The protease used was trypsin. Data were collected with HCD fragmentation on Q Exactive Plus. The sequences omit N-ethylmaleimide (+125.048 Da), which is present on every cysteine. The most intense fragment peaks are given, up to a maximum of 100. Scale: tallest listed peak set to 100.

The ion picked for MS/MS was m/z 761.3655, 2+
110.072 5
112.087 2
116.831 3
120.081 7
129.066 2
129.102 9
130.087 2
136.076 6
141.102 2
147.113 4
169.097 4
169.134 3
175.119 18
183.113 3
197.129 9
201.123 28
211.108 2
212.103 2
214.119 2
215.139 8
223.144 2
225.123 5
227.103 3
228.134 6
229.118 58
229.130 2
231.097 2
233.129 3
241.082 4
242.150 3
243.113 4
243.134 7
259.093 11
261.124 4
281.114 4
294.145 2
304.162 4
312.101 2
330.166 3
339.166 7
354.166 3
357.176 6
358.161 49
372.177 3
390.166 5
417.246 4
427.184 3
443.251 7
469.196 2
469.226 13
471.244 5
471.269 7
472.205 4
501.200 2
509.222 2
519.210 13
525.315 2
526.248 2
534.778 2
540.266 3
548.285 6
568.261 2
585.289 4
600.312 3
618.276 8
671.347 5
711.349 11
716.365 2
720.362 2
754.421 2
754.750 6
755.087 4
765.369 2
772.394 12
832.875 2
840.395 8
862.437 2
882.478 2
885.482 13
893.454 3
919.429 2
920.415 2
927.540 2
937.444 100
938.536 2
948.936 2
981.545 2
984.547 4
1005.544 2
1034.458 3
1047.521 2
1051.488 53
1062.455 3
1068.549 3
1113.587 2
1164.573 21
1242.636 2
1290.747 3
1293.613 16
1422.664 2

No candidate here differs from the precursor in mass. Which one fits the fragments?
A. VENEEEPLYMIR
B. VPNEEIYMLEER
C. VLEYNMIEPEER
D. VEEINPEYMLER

Answer: D

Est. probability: 0.99
What each peak is: 112.09 = imm R-NH3 | 136.08 = imm Y | 175.12 = y1 | 201.12 = a2 | 211.11 = b2-H2O | 212.10 = NP internal | 215.14 = EI-CO internal | 225.12 = EI-H2O internal | 227.10 = PE internal | 228.13 = IN internal | 229.12 = b2 | 231.10 = EE-CO internal | 241.08 = EE-H2O internal | 243.13 = EI internal | 259.09 = EE internal | 304.16 = y2 | 330.17 = a3 | 339.17 = EIN-H2O internal | 354.17 = EEI-H2O internal | 357.18 = EIN internal | 358.16 = b3 | 372.18 = EEI internal | 390.17 = PEY internal | 417.25 = y3 | 443.25 = a4 | 469.23 = y7 2+ | 471.24 = b4 | 526.25 = y8 2+ | 548.29 = y4 | 568.26 = b5-NH3 | 585.29 = b5 | 711.35 = y5 | 840.40 = y6 | 919.43 = y7-H2O | 920.42 = y7-NH3 | 937.44 = y7 | 1034.46 = y8-NH3 | 1051.49 = y8 | 1164.57 = y9 | 1293.61 = y10 | 1422.66 = y11